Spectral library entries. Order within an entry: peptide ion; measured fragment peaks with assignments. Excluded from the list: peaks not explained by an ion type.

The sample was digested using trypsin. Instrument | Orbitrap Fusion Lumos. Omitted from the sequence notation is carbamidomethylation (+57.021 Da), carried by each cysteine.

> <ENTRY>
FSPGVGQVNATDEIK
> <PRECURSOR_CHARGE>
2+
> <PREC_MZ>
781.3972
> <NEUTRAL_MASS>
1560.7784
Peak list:
1327.683, 100 y13; 1074.540, 70 y10;
155.081, 43 int PG; 790.390, 34 y7;
889.465, 32 y8; 254.149, 24 int PGV;
1230.631, 23 y12; 147.113, 20 y1;
260.196, 18 y2; 439.228, 15 int PGVGQ;
129.102, 15 y1-H2O; 120.080, 15 immonium F;
605.314, 13 y5; 311.172, 13 int PGVG;
1309.661, 13 y13-H2O; 207.112, 13 a2;
676.349, 11 y6; 538.301, 11 int PGVGQV;
130.086, 10 y1-NH3; 504.264, 10 y4;
1173.605, 9 y11; 235.107, 7 b2;
371.229, 6 y3-H2O; 186.087, 6 int GQ;
1000.489, 6 y9-NH3; 242.114, 5 int SPG;
389.181, 5 b4
$$$$
Match confidence: 0.99

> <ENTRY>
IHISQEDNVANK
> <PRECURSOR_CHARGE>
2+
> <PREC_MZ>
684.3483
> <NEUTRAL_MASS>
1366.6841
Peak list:
251.150, 100 b2; 1004.463, 44 y9;
1117.544, 38 y10; 364.233, 29 b3;
223.155, 27 a2; 1254.608, 23 y11;
110.071, 20 immonium H; 261.155, 15 y2;
332.192, 14 y3; 937.433, 13 b8;
129.102, 13 y1-H2O; 1036.501, 8 b9;
545.304, 8 y5; 147.112, 7 y1;
789.374, 6 y7; 660.332, 5 y6;
917.429, 5 y8; 431.259, 4 y4;
244.129, 4 y2-NH3
$$$$
Match confidence: 0.99

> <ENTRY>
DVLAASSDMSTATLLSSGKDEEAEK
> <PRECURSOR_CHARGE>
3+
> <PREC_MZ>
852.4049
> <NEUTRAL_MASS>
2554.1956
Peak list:
187.107, 100 a2; 215.102, 85 b2;
1079.482, 65 y10; 328.185, 55 b3;
1192.566, 49 y11; 1406.693, 31 y13;
399.223, 28 b4; 992.458, 25 y9;
185.128, 22 int LA; 905.420, 20 y8;
157.133, 14 int LA-CO; 605.281, 14 y5;
1305.649, 13 y12; 1477.738, 12 y14;
720.303, 10 y6
$$$$
Match confidence: 0.99